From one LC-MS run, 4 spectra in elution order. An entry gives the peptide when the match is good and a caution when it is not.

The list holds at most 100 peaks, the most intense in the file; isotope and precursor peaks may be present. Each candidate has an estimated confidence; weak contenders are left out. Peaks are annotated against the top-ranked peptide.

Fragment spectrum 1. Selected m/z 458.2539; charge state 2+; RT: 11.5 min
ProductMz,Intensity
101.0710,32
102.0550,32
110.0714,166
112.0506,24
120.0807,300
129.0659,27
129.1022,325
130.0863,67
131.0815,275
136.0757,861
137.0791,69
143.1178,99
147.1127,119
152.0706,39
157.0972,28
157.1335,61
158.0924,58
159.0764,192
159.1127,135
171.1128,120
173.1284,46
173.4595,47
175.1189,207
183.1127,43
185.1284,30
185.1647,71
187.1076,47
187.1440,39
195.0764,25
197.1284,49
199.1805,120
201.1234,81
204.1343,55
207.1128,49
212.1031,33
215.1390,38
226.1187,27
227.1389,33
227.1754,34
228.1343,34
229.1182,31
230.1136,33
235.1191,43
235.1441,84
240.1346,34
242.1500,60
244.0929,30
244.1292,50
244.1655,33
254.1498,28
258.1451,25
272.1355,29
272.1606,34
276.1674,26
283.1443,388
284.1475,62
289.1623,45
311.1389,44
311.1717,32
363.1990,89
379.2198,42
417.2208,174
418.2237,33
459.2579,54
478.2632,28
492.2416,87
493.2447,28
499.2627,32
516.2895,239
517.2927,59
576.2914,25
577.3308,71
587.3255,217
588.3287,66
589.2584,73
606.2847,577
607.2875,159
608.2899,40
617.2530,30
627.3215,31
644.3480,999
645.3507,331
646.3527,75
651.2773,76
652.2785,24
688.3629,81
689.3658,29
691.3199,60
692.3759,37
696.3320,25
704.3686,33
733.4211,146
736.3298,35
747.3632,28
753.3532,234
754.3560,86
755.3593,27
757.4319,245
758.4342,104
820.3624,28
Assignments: 158.0924 y1-17 | 175.1189 y1 | 187.1440 a2 | 197.1284 b2-18 | 215.1390 b2 | 272.1355 y3-17 | 289.1623 y3 | 311.1717 b3-18 | 499.2627 y6-17 | 516.2895 y6 | 517.2927 y6+i | 587.3255 y7 | 588.3287 y7+i
Hits:
1. TLNAGAVGGR [weak, 55%]
2. TLGGNAVQR [very weak, 15%]
Neutral mass: 914.493 Da

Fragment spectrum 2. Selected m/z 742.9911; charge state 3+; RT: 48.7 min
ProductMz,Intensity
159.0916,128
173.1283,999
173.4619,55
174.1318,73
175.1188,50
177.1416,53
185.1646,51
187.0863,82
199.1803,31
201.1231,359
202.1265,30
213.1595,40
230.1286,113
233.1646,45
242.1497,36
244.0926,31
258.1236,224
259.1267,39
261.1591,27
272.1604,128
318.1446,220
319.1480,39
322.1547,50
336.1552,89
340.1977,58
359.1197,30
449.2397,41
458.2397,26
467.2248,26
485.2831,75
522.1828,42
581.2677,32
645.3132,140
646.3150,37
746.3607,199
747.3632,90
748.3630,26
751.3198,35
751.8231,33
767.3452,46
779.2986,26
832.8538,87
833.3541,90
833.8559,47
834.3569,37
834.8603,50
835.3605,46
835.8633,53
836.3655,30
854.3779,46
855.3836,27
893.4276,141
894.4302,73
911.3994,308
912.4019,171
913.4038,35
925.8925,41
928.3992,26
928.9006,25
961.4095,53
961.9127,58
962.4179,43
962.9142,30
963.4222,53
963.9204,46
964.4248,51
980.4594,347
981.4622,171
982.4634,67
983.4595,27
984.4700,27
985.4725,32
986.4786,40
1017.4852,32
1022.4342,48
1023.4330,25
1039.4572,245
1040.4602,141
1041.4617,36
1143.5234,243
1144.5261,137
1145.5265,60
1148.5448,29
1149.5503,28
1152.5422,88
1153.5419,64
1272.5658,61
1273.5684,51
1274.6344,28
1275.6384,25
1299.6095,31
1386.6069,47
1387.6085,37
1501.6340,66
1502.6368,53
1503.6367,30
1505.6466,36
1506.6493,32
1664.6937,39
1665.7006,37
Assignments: none made
Hits: unassigned
Neutral mass: 2225.951 Da

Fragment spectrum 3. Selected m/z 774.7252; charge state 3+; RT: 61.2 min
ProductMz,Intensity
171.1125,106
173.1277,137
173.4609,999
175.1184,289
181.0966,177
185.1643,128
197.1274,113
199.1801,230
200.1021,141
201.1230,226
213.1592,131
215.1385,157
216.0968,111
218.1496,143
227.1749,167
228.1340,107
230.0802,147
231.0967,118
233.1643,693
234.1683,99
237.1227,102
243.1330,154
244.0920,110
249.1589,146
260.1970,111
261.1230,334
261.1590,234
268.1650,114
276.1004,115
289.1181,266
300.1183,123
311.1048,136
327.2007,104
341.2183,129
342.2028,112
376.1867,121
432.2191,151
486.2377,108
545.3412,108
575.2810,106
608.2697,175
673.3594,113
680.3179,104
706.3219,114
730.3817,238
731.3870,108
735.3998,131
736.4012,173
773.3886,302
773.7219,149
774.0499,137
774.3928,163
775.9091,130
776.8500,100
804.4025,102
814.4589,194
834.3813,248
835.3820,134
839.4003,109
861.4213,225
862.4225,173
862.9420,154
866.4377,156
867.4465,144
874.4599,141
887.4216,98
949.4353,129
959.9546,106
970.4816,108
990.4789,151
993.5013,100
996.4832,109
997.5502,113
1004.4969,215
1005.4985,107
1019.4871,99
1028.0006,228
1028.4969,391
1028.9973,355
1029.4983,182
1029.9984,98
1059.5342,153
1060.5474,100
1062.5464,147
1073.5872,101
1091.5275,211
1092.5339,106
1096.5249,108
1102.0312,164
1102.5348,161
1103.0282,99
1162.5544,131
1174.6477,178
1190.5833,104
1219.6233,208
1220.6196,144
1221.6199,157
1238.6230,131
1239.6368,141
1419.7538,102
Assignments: none made
Hits: unidentified
Neutral mass: 2321.154 Da

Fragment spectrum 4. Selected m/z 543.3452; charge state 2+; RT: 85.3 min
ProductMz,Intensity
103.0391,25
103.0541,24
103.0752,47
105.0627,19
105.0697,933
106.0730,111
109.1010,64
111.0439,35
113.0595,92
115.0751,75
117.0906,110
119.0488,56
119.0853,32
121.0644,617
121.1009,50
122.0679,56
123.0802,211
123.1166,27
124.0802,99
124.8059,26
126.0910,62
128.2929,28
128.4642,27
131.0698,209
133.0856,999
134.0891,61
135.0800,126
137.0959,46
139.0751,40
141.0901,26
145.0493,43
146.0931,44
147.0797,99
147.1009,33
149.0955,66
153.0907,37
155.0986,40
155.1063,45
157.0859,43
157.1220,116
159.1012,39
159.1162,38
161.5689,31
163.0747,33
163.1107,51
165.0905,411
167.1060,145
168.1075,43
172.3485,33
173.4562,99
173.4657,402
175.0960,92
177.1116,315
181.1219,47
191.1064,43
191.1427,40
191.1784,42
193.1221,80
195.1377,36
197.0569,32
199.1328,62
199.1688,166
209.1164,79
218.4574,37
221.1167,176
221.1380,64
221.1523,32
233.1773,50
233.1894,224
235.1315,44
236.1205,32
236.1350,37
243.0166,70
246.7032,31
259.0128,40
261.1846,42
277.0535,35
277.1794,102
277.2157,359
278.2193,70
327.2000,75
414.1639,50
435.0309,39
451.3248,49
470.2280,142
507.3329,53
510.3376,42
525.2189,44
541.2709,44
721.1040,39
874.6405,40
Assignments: none made
Hits: unknown
Neutral mass: 1084.676 Da

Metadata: Digestion protease: trypsin. MS/MS on Orbitrap Fusion, fragmentation by HCD.